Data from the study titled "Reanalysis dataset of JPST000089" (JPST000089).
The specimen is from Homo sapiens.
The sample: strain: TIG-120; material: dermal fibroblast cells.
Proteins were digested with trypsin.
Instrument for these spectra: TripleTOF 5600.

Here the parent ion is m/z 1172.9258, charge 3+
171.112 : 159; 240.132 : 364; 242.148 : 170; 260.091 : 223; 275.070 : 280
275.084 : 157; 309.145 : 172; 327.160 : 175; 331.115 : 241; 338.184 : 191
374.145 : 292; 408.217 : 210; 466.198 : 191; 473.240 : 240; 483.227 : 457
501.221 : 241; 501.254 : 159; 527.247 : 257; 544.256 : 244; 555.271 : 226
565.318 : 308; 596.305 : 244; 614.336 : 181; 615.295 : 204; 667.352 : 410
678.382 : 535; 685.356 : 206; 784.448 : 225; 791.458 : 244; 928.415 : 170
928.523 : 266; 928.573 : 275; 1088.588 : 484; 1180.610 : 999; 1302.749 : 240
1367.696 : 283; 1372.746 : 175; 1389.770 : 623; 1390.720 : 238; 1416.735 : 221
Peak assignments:
y2+ 338.18
a6+ 473.24
b6-H2O+ 483.23
b6+ 501.22
y4+ 565.32
b7-H2O+ 596.31
b8-H2O+ 667.35
y5+ 678.38
b8+ 685.36
y7+ 928.52
y8+ 1088.59
y21++ 1180.61
Proposed peptides:
1) SAGDLGIAVC(cam)NVPAASVEETADSTLC(cam)HILNLYR (60%)
Neutral mass: 3515.756 Da